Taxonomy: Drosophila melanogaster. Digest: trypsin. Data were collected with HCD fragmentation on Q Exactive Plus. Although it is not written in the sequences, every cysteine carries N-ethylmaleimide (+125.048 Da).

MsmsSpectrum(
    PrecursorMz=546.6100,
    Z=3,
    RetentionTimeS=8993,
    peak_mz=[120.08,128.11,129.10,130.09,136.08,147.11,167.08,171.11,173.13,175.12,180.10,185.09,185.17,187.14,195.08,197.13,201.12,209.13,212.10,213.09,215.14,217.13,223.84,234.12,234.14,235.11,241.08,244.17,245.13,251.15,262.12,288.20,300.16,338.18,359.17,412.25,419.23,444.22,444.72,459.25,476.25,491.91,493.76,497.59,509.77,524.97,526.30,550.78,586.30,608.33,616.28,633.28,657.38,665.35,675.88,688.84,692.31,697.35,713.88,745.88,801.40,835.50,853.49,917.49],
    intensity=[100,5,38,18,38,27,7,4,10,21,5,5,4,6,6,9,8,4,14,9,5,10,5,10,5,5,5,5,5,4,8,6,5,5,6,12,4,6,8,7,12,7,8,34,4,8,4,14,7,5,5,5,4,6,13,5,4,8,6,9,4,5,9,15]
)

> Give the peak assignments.
120.08: immonium F
129.10: y1-H2O
130.09: y1-NH3
136.08: immonium Y
147.11: y1
187.14: y3(2+)
212.10: int(PN)
217.13: a2
234.12: int(NF-CO)
245.13: b2
262.12: int(NF)
359.17: b3
459.25: y7(2+)
497.59: y12(3+)
509.77: y8(2+)
633.28: b10(2+)
657.38: y5
665.35: y11-CH4SO(2+)
688.84: y11-NH3(2+)
697.35: y11(2+)
713.88: y12-CH4SO(2+)
745.88: y12(2+)
853.49: y7-CH4SO
917.49: y7

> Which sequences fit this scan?
FPNFNTPYHM(ox)LLK
Probability correct: 99%